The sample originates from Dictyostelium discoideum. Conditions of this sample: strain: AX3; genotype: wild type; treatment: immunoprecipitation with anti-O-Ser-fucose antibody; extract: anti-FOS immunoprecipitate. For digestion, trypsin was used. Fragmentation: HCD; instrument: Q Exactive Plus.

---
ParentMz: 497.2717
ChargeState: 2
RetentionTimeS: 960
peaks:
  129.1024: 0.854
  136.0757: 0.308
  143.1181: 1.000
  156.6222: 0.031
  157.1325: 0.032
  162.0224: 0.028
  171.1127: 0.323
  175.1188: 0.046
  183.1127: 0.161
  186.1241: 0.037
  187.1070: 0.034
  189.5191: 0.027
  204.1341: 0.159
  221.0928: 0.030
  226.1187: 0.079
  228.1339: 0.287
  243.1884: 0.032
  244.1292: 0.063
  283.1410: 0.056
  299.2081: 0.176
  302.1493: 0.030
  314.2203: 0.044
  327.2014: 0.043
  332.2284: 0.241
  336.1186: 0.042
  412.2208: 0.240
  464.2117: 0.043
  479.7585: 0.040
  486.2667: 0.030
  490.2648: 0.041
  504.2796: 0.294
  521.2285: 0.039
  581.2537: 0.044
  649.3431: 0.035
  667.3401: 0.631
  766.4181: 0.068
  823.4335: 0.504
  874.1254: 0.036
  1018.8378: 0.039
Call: GIGVYGDKGK (confidence 0.99)
Chemical formula: C44H72N12O14 | Error: -0.2 ppm | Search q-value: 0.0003 | Protein's organism: Dictyostelium discoideum | Measured neutral mass: 992.529 Da
Matched peaks: 129.1024 is y1-H2O, 136.0757 is imm(Y), 143.1181 is a2, 171.1127 is b2, 186.1241 is y2-H2O, 187.1070 is y2-NH3, 204.1341 is y2, 221.0928 is int YG, 228.1339 is b3, 244.1292 is y5-NH3(2+), 299.2081 is a4, 314.2203 is y3-H2O, 327.2014 is b4, 332.2284 is y3, 336.1186 is int YGD, 412.2208 is y8(2+), 464.2117 is int YGDK, 486.2667 is y5-H2O, 490.2648 is b5, 504.2796 is y5, 667.3401 is y6, 823.4335 is y8